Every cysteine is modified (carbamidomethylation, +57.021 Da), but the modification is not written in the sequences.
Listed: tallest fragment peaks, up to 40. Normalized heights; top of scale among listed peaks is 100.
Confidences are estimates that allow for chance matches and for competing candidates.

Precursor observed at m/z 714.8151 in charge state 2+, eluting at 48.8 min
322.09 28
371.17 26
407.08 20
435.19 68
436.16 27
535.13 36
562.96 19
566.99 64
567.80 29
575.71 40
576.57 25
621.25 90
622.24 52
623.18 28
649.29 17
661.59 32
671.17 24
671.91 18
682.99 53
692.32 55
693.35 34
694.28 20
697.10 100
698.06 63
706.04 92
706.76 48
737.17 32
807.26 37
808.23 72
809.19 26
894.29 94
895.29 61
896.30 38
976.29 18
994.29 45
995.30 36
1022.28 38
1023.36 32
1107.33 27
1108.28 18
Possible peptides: {"YDQQSDAWIM(ox)R": "very strong, 99%"}
Modifications: oxidation on M10 | Chemical formula: C61H89N17O21S | Calculated mass: 1427.6140 Da | Precursor mass error: +1.2 ppm | Matched intensity: 57% | Residues the ladder does not order: Y1-D2, M10-R11
Annotation: 322.09: y2, 435.19: y3, 621.25: y4, 692.32: y5, 807.26: y6, 894.29: y7, 1022.28: y8, 575.71: y9^2, 407.08: b3, 535.13: b4, 737.17: b6, 808.23: b7, 994.29: b8, 1107.33: b9, 976.29: b8-H2O, 706.04: p-H2O^2, 436.16: y3+i, 809.19: b7+i, 895.29: y7+i, 995.30: b8+i, 1108.28: b9+i

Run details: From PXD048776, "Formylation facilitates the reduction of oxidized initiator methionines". Biological source: Escherichia coli. The sample was digested using trypsin. Peptide fragmentation: CID. Fragment m/z values are accurate only to about 0.5.